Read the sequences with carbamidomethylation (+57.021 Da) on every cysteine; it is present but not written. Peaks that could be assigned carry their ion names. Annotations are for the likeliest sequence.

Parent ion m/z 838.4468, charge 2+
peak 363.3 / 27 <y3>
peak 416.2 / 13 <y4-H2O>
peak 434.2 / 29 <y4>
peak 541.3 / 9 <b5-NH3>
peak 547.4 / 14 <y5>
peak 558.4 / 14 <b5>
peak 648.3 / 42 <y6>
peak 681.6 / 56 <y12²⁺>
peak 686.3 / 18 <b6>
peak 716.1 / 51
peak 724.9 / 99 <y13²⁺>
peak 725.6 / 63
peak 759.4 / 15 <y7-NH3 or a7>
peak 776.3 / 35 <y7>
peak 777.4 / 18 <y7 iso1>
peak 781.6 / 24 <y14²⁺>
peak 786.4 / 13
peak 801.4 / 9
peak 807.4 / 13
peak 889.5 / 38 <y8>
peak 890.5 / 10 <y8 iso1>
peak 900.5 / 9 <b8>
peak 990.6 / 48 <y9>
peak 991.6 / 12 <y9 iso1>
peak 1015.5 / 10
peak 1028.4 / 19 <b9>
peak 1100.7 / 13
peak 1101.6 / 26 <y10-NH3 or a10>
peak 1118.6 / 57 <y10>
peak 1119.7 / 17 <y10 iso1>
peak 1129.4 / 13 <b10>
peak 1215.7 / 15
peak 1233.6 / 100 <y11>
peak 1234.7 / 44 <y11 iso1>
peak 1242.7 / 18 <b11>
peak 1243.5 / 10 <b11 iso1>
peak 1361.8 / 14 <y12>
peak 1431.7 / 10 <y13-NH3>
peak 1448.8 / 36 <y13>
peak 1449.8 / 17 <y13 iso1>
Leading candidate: NISKDQTLQTIASEK
P(correct): 0.99
PTMs: none
Monoisotopic mass: 1674.8788 Da
Backbone bonds with an ion: 12 of 14
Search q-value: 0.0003
Species: Bacillus subtilis
Neutral mass: 1674.879 Da
Order not fixed by the main ion series: S13-K15

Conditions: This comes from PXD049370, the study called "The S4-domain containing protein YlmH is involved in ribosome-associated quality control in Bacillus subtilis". In terms of species, the sample is from Bacillus subtilis subsp. subtilis str. 168. Recorded for this sample: strain: 168; material: cells; medium: LB; extract: anti-FLAG affinity pull-down, in-gel tryptic digest. Proteins were proteolysed with trypsin. Instrument of acquisition: Q Exactive Plus. Low-resolution MS/MS; allow 0.5 m/z on fragment masses.